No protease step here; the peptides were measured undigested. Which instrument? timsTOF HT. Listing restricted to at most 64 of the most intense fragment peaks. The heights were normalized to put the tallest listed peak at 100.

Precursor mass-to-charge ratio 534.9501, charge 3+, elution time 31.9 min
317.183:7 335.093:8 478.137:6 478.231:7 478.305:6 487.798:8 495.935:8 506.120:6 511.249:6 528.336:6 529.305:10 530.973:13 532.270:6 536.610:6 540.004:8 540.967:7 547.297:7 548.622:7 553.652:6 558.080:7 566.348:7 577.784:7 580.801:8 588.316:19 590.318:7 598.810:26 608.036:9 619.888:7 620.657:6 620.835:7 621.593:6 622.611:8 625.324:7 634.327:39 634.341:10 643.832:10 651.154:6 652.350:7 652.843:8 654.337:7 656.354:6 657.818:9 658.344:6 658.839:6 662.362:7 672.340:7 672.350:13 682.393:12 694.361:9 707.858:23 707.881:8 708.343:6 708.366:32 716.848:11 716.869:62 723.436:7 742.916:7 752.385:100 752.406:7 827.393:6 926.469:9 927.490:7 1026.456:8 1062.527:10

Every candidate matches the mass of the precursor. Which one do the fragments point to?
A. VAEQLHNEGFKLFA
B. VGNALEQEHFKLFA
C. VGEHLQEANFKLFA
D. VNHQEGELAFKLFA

The answer is A, VAEQLHNEGFKLFA. Ion types: b and y; matched: 7 for A, 2 for B, 2 for C and 2 for D.

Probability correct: 0.99
Interpreted peaks: [(478.305, "y4+"), (588.316, "y10++"), (643.832, "y11-NH3++"), (652.350, "y11++"), (682.393, "y6+"), (707.858, "y12-H2O++"), (708.343, "y12-NH3++"), (708.366, "y12-H2O++ 13C"), (716.869, "y12++"), (752.385, "y13++"), (1062.527, "y9+")]